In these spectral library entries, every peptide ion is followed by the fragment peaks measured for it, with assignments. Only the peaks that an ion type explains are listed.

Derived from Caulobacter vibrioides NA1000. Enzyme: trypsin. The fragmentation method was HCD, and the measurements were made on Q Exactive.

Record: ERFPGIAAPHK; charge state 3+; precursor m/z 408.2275
86.097 100 immonium L/I
102.055 3 a(1)
110.072 30 immonium H
112.087 3 immonium R-NH3
120.081 17 immonium F
129.102 27 y(1)-H2O
130.086 10 y(1)-NH3
147.112 11 y(1)
262.153 3 y(5)^2
266.162 4 y(2)-H2O
284.171 13 y(2)
286.150 3 b(2)
363.214 3 y(3)-H2O
381.224 33 y(3)
433.219 10 b(3)
452.262 8 y(4)
523.299 22 y(5)
559.295 3 a(5)
569.286 3 b(5)-H2O
587.291 46 b(5)
700.376 7 b(6)
Posterior probability: 0.99

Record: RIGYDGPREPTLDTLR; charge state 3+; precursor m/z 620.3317
136.076 14 immonium Y
155.081 7 GP internal
175.119 17 y(1)
389.250 31 y(3)
522.765 8 b(9)^2
588.274 8 b(5)-NH3
605.303 69 b(5)
614.328 9 precursor-H2O^3
614.658 15 precursor-NH3^3
627.842 100 y(11)^2
662.331 7 b(6)
685.352 6 y(12)^2
735.870 27 b(13)^2
786.386 7 b(14)^2
795.402 5 y(14)^2
815.462 19 y(7)
842.934 6 b(15)^2
843.443 7 b(15)^2+i
944.503 5 y(8)
Posterior probability: 0.99

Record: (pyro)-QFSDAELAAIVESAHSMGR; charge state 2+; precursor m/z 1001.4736
175.118 13 y(1)
461.165 24 b(4)
532.202 59 b(5)
587.270 16 y(5)
643.236 15 b(6)-H2O
661.245 60 b(6)
671.347 16 y(13)^2
774.327 20 b(7)
845.356 49 b(8)
874.375 20 y(8)
973.441 100 y(9)
1086.532 26 y(10)
1157.581 68 y(11)
1228.608 65 y(12)
Posterior probability: 0.99

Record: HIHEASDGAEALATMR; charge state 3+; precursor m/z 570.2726
155.082 11 AT-H2O internal
157.134 14 AL-CO internal
159.076 15 AS internal
173.092 11 AT internal
175.119 48 y(1)
185.128 12 AL internal
201.087 13 EA internal
244.092 17 DGA internal
251.150 14 b(2)
259.129 11 b(4)^2
294.647 17 b(5)^2
370.198 13 b(3)-H2O
395.676 21 b(7)^2
407.207 32 y(3)
424.188 85 b(8)^2
459.706 34 b(9)^2
478.244 100 y(4)
508.752 12 y(10)-H2O^2
517.246 12 b(4)
524.225 39 b(10)^2
559.744 22 b(11)^2
588.289 17 b(5)
591.332 68 y(5)
662.365 78 y(6)
790.351 15 b(7)
791.411 51 y(7)
847.369 23 b(8)
918.409 32 b(9)
1047.451 13 b(10)
1118.492 14 b(11)
Posterior probability: 0.99